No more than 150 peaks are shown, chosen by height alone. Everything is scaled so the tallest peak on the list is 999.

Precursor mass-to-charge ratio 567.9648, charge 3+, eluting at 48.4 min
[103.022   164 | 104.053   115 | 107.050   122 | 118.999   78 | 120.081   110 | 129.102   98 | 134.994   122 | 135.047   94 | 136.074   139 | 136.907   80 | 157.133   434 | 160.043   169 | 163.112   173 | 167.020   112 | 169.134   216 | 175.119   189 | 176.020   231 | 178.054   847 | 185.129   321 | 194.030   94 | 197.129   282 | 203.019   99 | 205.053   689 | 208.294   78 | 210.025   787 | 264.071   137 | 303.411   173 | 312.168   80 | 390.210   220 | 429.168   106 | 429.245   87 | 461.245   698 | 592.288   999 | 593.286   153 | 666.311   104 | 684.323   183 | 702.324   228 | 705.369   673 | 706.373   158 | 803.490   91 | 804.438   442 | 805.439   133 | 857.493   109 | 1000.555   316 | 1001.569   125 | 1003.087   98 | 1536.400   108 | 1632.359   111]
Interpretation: ALESETAPVVIMATNR
Chance of being right: 0.99
Other possibilities: none in contention
Monoisotopic mass: 1700.8767 Da
Explained intensity: 51%
Backbone bonds with an ion: 8 of 15
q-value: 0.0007
Neutral mass: 1700.873 Da
Stretches of unproven order: A1-L2, E3-A7, P8-V9, T14-N15
Ion assignments: 175.119 -> y1; 390.210 -> y3; 461.245 -> y4; 592.288 -> y5; 705.369 -> y6; 804.438 -> y7; 1000.555 -> y9; 185.129 -> b2; 702.324 -> b7; 684.323 -> b7-H2O; 157.133 -> a2; 169.134 -> internal-PV-CO; 197.129 -> internal-PV; 104.053 -> imm M; 593.286 -> y5 13C; 706.373 -> y6 13C; 805.439 -> y7 13C

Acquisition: Protein cleavage by trypsin. The instrument in this experiment was Q Exactive; ions were fragmented by HCD.